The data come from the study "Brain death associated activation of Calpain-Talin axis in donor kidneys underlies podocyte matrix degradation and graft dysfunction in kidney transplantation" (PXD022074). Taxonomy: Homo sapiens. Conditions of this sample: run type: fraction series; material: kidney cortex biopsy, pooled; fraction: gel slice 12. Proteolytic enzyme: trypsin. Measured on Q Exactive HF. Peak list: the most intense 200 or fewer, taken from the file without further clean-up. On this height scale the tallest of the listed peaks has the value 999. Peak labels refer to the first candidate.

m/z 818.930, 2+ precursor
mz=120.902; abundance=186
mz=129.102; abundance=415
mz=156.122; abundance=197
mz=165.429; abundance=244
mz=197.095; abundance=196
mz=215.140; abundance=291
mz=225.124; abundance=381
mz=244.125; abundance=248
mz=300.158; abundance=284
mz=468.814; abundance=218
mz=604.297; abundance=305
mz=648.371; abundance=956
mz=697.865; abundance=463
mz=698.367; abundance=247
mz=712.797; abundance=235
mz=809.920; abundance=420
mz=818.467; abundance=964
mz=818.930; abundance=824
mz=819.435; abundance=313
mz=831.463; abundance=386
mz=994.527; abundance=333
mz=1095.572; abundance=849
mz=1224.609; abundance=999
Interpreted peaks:
604.297: y(5)
831.463: y(7) +KV
994.527: y(8) +Y
1095.572: y(9) +T
1224.609: y(10) +E
697.865: y(12)++ +GI
300.158: b(3) +ELG
225.124: b(2)-H2O
215.140: a(2)
809.920: prec-H2O++
818.930: prec++
698.367: y(12)++ M+1
819.435: prec++ M+1
Proposed sequence: ELGIETYKVNVSER, 99%
Mods: none
Chemical formula: C71H117N19O25
Calculated monoisotopic mass: 1635.8468 Da
Explained intensity: 61%
Cleavages seen: 7 of 13
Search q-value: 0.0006
Taxon: Homo sapiens
Measured neutral mass: 1635.845 Da